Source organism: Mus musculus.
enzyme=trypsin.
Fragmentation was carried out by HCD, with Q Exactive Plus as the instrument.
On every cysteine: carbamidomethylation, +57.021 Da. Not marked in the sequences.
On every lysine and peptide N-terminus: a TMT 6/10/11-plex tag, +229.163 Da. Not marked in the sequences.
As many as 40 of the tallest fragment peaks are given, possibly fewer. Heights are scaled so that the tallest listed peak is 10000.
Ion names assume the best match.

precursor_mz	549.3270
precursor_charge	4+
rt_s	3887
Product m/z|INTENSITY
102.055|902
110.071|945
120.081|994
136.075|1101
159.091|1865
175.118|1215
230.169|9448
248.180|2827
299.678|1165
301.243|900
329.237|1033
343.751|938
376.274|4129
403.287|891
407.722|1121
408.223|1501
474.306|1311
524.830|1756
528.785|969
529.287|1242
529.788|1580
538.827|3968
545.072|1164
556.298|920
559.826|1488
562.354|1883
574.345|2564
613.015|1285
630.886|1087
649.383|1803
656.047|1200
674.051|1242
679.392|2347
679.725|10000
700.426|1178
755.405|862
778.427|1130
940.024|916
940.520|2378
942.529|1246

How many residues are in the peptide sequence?
The peptide is 12 residues long.

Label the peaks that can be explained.
376.274 y1, 562.354 y2, 649.383 y3, 778.427 y4, 559.826 y7^2+, 329.237 b1, 343.751 b2^2+, 474.306 b4^2+, 538.827 b5^2+, 574.345 b6^2+, 630.886 b7^2+, 700.426 b8-NH3^2+, 301.243 a1, 545.072 precursor-NH3^4+, 102.055 immonium E, 120.081 immonium F, 159.091 immonium W, 230.169 cleaved tag

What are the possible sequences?
* VKFNEALRESWK (firm)